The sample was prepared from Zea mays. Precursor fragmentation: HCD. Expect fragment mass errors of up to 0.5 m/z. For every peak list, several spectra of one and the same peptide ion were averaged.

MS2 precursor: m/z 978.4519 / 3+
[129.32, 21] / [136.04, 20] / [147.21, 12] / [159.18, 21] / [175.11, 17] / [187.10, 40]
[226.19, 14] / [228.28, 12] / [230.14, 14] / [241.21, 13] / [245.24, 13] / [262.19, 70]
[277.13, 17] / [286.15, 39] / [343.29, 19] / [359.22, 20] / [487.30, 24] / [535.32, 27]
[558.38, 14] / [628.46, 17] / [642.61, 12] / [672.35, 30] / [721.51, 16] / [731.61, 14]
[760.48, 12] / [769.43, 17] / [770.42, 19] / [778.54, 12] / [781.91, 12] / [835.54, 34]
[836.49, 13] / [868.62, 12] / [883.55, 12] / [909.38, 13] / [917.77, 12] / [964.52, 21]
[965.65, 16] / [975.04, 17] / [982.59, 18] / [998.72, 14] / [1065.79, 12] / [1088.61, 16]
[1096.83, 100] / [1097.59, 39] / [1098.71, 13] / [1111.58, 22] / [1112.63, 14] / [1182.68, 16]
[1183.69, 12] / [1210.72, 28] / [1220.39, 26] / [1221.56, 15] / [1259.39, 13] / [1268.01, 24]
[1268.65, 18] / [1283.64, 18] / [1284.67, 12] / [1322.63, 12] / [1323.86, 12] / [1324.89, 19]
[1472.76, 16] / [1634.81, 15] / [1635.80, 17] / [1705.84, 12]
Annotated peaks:
- imm. Y, 136.04
- a2, 159.18
- y1, 175.11
- b2, 187.10
- y2-NH3, 245.24
- y2, 262.19
- b3, 286.15
- y3-H2O, 359.22
- y5, 535.32
- b7, 628.46
- y6, 672.35
- b15++, 760.48
- y20+++, 769.43
- y7, 835.54
- y7 isotope, 836.49
- y24+++, 883.55
- y16++, 917.77
- y8, 964.52
- y8 isotope, 965.65
- y17++, 975.04
- y19++, 1096.83
- y9, 1111.58
- y9 isotope, 1112.63
- y22++ or b12-H2O, 1210.72
- y23++, 1268.01
- y11, 1283.64
- y11 isotope, 1284.67
- y24++, 1324.89
- y14, 1634.81
- y14 isotope, 1635.80
- y15, 1705.84
Sequence: DAVLDGGIPFN[+0.9840]KAYGMTAFEYHGTDSR, confident
Mods: deamidation on N11
Elemental formula: C130H189N33O43S
Intensity explained: 59%
Backbone bonds with an ion: 18 of 26
Source protein: Caffeic acid 3-O-methyltransferase (COMT, Q06509)
Position in protein: 146-172
Protein's organism: Zea mays
Stretches of unproven order: D1-A2, D5-G7, P9-F10, Y14-G15, T17-A18, G23-D25